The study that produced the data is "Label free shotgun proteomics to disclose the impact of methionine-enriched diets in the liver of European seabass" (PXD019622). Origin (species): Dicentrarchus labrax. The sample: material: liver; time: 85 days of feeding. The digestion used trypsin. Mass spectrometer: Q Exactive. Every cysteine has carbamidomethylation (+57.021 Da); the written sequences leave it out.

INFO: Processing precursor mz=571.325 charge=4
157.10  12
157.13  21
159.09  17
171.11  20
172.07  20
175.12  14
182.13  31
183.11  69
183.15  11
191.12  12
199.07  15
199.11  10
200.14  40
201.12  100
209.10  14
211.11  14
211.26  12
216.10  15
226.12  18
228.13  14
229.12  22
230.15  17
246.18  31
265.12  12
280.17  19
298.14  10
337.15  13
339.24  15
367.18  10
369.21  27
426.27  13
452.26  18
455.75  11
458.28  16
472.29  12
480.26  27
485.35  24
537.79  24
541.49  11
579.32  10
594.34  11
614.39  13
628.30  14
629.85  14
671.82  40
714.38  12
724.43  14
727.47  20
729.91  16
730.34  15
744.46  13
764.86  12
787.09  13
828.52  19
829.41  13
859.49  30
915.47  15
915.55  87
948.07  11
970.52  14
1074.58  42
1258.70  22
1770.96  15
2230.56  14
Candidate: QVGNVTKPTVAISQDGDKVVVK - 0.90
PTMs: none | Calculated mass: 2281.2642 Da | Explained intensity: 27% | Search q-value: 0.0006 | Species: Dicentrarchus labrax
Peaks accounted for:
246.18 y2
744.46 y7
859.49 y8
1074.58 y10
537.79 y10++
594.34 y11++
1258.70 y12
629.85 y12++
729.91 y14++
228.13 b2
970.52 y9-NH3
211.11 b2-NH3
480.26 b5-H2O
200.14 a2
369.21 int PTVA
426.27 int VTKP